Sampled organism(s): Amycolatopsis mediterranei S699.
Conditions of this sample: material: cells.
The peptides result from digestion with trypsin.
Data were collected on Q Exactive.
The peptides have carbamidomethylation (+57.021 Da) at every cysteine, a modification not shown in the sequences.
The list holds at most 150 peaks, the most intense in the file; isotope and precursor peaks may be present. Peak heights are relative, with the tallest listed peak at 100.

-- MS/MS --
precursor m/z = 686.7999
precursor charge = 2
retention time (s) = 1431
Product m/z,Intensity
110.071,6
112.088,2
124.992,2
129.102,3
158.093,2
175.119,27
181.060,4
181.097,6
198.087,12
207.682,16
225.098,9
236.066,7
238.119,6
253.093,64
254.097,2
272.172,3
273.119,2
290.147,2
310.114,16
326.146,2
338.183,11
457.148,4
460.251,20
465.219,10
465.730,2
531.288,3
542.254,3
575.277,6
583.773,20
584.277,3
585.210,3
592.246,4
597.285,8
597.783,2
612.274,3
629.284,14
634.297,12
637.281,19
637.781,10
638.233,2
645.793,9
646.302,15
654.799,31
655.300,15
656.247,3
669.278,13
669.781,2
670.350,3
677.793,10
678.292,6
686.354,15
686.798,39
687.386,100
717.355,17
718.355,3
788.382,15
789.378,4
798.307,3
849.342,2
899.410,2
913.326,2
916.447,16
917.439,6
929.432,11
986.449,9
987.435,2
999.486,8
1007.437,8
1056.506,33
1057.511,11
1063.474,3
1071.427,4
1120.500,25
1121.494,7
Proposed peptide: DHGM(+15.99)QAAADAVDR
Reliability: 99%
Molecular formula: C53H85N19O22S | Precursor mass error: +1.1 ppm | Matched intensity: 55% | Backbone bonds with an ion: 10 of 12 | Source protein: Prealbumin-like fold domain-containing protein (RAM_41670, A0A9R0P5Q8) | Protein's organism: Amycolatopsis mediterranei | Neutral mass: 1371.585 Da | Residues the ladder does not order: A10-V11
Identified fragments: 253.093 [b(2)], 686.798 [parent²⁺], 1056.506 [y(11)-CH4SO], 654.799 [parent-CH4SO²⁺], 175.119 [y(1)], 1120.500 [y(11)], 460.251 [y(4)], 717.355 [y(7)], 310.114 [b(3)], 916.447 [y(9)], 788.382 [y(8)], 655.300 [parent-CH4SO²⁺+i], 629.284 [y(12)²⁺], 1057.511 [y(11)-CH4SO+i], 677.793 [parent-H2O²⁺], 225.098 [a(2)], 999.486 [y(10)-CH4SO], 597.285 [y(12)-CH4SO²⁺], 1121.494 [y(11)+i], 575.277 [y(5)], 678.292 [parent-H2O²⁺+i], 110.071 [imm(H)], 457.148 [b(4)], 592.246 [b(6)-CH4SO], 656.247 [b(6)], 1063.474 [y(10)], 718.355 [y(7)+i], 585.210 [b(5)], 290.147 [y(2)], 849.342 [b(9)-CH4SO], 597.783 [y(12)-CH4SO²⁺+i], 899.410 [y(9)-NH3], 638.233 [b(6)-H2O], 254.097 [b(2)+i], 273.119 [y(2)-NH3], 158.093 [y(1)-NH3], 112.088 [imm(R-NH3)]